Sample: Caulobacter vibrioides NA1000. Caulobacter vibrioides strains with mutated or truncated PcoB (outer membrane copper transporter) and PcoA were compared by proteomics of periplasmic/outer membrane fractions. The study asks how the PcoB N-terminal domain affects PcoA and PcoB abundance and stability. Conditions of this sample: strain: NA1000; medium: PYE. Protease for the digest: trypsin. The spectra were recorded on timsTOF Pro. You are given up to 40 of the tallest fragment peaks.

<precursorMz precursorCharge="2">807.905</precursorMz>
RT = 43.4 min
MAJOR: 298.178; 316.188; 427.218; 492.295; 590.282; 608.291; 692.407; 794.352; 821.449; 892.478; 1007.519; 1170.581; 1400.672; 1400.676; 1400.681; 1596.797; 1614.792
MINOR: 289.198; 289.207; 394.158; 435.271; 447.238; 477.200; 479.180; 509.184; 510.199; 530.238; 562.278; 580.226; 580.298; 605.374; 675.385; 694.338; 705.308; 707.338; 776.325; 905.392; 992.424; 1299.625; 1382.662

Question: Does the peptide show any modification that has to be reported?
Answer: Modifications to report: none.

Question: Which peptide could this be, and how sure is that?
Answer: TITEYDAESIGFLR
Estimated probability: 99%

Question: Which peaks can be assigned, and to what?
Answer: 298.178 is b3-H2O, 316.188 is b3, 394.158 is int. TEY, 427.218 is b4-H2O, 435.271 is y3, 479.180 is int. EYDA, 492.295 is y4, 509.184 is int. TEYD, 580.298 is a5, 590.282 is b5-H2O, 605.374 is y5, 608.291 is b5, 675.385 is y6-NH3, 692.407 is y6, 705.308 is b6-H2O, 794.352 is b7, 821.449 is y7, 892.478 is y8, 905.392 is b8-H2O, 992.424 is b9-H2O, 1007.519 is y9, 1170.581 is y10, 1299.625 is y11, 1382.662 is y12-H2O, 1400.672 is y12, 1614.792 is precursor